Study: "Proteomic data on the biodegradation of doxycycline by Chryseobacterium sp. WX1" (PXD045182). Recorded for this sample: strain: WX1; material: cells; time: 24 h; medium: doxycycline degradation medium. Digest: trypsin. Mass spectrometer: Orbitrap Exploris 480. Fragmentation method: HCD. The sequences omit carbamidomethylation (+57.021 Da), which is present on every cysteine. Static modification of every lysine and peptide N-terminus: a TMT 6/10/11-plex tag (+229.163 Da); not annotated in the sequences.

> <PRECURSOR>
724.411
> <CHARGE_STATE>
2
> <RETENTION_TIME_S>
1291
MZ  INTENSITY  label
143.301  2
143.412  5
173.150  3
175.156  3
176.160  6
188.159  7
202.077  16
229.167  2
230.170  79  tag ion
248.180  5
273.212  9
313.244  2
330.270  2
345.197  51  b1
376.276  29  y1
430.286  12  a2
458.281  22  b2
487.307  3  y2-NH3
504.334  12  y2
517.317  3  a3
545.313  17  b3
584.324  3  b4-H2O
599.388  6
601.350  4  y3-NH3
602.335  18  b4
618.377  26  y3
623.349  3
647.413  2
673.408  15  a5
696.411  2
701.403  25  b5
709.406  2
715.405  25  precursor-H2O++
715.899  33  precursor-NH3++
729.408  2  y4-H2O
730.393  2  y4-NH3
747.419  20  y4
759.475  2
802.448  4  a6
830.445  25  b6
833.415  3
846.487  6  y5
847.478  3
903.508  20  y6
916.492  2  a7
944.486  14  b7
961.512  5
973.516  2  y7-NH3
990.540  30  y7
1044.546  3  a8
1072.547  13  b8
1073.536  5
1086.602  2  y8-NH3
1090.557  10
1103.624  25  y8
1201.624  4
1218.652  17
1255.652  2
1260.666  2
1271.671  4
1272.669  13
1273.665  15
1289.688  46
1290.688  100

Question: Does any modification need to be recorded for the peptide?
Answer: No, none.

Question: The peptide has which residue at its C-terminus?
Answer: K, lysine.

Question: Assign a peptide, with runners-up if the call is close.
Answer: DLSGVENQK, secure, 99%

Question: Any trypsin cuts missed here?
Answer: None present.

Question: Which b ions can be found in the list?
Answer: b1, b2, b3, b4, b5, b6, b7 and b8.